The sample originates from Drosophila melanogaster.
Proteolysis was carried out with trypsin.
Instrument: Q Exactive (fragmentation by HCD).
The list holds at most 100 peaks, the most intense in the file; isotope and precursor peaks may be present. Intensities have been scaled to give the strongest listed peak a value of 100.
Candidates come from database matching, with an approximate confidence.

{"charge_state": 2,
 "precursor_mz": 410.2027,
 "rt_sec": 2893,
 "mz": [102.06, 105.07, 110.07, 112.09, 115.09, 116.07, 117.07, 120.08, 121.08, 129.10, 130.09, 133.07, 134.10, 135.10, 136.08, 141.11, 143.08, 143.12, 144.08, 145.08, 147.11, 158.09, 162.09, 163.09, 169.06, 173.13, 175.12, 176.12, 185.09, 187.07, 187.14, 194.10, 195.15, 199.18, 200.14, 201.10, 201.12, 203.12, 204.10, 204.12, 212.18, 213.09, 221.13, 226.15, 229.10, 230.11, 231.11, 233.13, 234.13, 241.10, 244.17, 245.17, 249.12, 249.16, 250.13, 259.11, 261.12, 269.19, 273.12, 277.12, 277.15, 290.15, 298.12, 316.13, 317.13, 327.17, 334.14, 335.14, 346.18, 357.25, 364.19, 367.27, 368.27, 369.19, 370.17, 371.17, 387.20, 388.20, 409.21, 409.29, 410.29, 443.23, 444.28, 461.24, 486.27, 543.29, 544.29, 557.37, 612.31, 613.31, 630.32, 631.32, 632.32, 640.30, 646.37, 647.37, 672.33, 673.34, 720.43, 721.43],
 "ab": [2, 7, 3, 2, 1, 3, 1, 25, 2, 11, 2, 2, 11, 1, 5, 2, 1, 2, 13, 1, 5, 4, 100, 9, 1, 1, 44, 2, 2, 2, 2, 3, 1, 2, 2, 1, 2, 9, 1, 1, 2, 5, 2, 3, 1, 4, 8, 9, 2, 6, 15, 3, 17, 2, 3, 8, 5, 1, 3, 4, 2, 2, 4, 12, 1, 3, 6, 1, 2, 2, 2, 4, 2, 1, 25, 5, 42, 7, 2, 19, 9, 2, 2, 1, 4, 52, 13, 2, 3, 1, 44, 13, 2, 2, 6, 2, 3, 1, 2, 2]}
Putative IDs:
- (+42.01)-FSGVPDR (prob. 0.90)
Molecular formula: C36H54N10O12
Theoretical neutral mass: 818.3923 Da
Cleavages seen: 6 of 6
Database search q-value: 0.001
Measured neutral mass: 818.391 Da
Peak identities: 162.09 [a1], 543.29 [y5], 630.32 [y6], 175.12 [y1], 387.20 [y3], 120.08 [imm. F], 370.17 [y3-17], 249.12 [a2], 631.32 [y6 13C], 544.29 [y5 13C], 316.13 [b3-18], 163.09 [a1 13C], 259.11 [b2-18], 388.20 [y3 13C], 334.14 [b3], 213.09 [int. PD], 371.17 [y3-17 13C], 486.27 [y4], 277.12 [b2], 158.09 [y1-17], 273.12 [y2-17], 612.31 [y6-18], 250.13 [a2 13C], 176.12 [y1 13C], 290.15 [y2], 121.08 [imm. F 13C], 112.09 [imm. R-17], 632.32 [y6 13C2], 185.09 [int. PD-28], 317.13 [b3-18 13C], 335.14 [b3 13C], 369.19 [y3-18]